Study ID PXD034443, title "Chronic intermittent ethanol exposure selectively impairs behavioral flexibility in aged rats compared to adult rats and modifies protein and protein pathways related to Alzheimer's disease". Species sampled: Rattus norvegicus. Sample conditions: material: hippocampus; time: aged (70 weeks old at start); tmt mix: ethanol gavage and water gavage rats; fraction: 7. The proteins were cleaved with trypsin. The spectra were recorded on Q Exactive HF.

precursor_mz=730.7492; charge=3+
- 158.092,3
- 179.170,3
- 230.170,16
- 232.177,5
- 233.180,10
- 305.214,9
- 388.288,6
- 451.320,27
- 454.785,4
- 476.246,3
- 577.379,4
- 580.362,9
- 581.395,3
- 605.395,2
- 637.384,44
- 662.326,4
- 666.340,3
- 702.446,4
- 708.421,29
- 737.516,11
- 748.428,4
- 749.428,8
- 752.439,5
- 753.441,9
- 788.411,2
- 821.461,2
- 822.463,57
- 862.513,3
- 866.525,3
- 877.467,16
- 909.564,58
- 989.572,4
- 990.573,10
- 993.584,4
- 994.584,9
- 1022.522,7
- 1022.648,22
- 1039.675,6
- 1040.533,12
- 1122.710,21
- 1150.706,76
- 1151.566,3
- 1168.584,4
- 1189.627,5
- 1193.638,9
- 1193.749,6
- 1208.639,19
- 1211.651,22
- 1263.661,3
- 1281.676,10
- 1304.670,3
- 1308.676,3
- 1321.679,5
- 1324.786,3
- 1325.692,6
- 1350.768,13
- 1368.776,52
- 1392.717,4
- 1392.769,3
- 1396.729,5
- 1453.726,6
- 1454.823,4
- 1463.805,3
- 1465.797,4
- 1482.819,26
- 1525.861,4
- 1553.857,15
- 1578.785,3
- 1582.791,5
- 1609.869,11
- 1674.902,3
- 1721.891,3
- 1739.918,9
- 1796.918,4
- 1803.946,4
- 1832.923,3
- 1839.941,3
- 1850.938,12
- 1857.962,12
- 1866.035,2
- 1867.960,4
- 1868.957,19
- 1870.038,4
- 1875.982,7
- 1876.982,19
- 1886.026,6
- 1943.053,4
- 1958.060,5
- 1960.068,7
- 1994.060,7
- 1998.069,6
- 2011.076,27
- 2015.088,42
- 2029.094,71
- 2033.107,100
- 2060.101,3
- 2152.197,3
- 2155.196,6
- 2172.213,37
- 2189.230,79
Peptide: (tmtpro)-K(tmtpro)GDLQW(diox)NAGEK(tmtpro) (prob. 0.90)
Modifications: a TMTpro tag on the N-terminus, a TMTpro tag on K1, dioxidation on W6 and a TMTpro tag on K11; Calculated mass: 2189.2262 Da; Precursor error: -0.2 ppm; Backbone bonds with an ion: 9 of 10; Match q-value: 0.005; From protein: Clathrin coat assembly protein AP180 (Snap91, Q05140); Protein positions: 789-799; Species: Rattus norvegicus; Precursor neutral mass: 2189.226 Da
Explained peaks: 305.214 (intact tag), 451.320 (y1), 580.362 (y2), 637.384 (y3), 708.421 (y4), 737.516 (b1), 822.463 (y5), 909.564 (b3), 1022.522 (y6-H2O), 1022.648 (b4), 1040.533 (y6), 1122.710 (a5), 1150.706 (b5), 1151.566 (y7-NH3), 1168.584 (y7), 1263.661 (y8-H2O), 1281.676 (y8), 1350.768 (b6-H2O), 1368.776 (b6), 1453.726 (y10), 1454.823 (a7), 1465.797 (b7-NH3), 1482.819 (b7), 1525.861 (a8), 1553.857 (b8), 1739.918 (b10)